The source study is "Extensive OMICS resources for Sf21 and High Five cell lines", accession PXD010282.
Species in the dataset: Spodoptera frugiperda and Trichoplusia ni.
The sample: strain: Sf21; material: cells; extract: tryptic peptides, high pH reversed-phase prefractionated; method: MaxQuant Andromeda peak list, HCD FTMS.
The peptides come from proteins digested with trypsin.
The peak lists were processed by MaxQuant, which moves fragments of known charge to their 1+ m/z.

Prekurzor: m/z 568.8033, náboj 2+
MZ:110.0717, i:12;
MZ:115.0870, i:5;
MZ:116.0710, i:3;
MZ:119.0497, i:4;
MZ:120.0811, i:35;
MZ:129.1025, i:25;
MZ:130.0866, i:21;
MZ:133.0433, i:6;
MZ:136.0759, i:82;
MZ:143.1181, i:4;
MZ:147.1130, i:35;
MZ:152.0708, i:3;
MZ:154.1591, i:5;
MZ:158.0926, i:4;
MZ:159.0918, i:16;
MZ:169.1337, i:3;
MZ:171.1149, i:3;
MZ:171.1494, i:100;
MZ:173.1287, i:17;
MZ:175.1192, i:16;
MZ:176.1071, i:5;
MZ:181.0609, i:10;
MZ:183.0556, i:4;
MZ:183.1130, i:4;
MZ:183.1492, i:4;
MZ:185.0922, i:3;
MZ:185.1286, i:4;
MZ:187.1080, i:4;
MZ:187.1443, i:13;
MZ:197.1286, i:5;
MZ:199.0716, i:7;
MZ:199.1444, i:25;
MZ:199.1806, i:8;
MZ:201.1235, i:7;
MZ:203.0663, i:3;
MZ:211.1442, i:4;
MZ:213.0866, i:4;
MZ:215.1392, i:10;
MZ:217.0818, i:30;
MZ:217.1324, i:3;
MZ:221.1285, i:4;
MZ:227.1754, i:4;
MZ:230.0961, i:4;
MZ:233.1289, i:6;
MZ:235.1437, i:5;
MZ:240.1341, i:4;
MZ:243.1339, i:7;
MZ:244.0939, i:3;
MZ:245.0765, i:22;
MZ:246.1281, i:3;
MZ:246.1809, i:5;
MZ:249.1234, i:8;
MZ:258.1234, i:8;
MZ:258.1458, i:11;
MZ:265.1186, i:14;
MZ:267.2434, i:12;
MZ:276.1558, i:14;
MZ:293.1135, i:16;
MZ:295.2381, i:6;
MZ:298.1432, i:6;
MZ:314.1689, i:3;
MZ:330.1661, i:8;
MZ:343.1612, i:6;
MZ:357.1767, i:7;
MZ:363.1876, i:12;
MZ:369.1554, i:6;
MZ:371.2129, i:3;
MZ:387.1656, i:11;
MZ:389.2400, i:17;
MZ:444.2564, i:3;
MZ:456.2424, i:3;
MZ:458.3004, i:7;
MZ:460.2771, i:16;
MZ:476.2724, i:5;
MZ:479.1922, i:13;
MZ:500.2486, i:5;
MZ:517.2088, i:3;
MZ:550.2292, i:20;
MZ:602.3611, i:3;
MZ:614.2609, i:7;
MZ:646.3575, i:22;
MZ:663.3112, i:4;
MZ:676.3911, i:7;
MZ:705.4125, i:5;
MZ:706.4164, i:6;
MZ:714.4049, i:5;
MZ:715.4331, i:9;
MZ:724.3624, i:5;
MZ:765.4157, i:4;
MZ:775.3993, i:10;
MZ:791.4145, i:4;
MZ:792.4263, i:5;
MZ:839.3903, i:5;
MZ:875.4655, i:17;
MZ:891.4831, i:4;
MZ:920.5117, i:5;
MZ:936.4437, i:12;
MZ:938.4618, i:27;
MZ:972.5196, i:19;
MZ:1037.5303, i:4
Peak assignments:
- 147.1130: y1 +K
- 276.1558: y2 +E
- 389.2400: y3 +L
- 460.2771: y4 +A
- 646.3575: y5 +W
- 775.3993: y6 +E
- 938.4618: y7 +Y
- 1037.5303: y8 +V
- 199.1444: b2 +VV
- 129.1025: y1-H2O
- 130.0866: y1-NH3
- 258.1458: y2-H2O
- 171.1494: a2
- 314.1689: internal ALE
- 369.1554: internal EWA-H2O
- 387.1656: internal EWA
- 479.1922: internal YEW
- 500.2486: internal EWAL
- 550.2292: internal YEWA
- 136.0759: imm. Y
- 159.0918: imm. W
Likeliest peptide: VVYEWALEK
ID confidence: 99%
Modified residues: none
Chemical formula: C55H81N11O15
Theoretical neutral mass: 1135.5914 Da
Intensity explained: 46%
Bonds covered: 8 of 8
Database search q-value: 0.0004
Precursor neutral mass: 1135.592 Da